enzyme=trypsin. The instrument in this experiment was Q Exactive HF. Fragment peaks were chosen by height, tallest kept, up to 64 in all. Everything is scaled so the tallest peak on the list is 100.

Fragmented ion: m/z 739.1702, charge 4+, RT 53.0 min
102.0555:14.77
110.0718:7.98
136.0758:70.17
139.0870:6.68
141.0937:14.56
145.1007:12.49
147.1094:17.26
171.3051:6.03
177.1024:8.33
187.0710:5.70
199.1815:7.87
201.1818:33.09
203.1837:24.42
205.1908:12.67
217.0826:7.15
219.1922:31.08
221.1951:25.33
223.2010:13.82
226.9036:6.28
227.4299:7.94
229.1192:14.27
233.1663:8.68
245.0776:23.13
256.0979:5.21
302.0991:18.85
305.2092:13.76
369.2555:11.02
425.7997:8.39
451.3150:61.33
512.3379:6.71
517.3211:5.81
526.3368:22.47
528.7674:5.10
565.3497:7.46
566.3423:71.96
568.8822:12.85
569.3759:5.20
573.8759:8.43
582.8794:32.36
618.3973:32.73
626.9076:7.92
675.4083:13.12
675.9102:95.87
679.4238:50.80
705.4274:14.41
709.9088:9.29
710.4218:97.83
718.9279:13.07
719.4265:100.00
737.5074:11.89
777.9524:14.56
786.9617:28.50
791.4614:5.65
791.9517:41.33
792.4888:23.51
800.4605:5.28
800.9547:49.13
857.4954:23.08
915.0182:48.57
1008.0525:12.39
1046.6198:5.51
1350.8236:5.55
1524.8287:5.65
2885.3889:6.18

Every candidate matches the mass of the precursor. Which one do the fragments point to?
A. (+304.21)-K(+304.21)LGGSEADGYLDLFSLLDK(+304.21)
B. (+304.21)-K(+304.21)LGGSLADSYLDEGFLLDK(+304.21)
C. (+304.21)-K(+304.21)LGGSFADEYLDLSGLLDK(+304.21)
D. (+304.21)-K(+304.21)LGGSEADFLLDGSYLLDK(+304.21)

Which one? B, (+304.21)-K(+304.21)LGGSLADSYLDEGFLLDK(+304.21).

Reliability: 99%
Ion assignments: y(1) 451.3150, y(2) 566.3423, y(3) 679.4238, b(1) 737.5074, b(1)^2 369.2555, b(2)^2 425.7997, b(5)^2 526.3368, b(6)^2 582.8794, b(7)^2 618.3973, b(8) 1350.8236, b(8)^2 675.9102, b(9)^2 719.4265, b(10)^2 800.9547, b(11)^2 857.4954, b(12)^2 915.0182, b(14)^2 1008.0525, b(6)-H2O^2 573.8759, b(9)-H2O^2 710.4218, b(10)-H2O^2 791.9517, internal-AD 187.0710, internal-DE-CO 217.0826, internal-LD 229.1192, internal-DE 245.0776, internal-DEG 302.0991, Imm-E 102.0555, Imm-Y 136.0758, cleaved tag 305.2092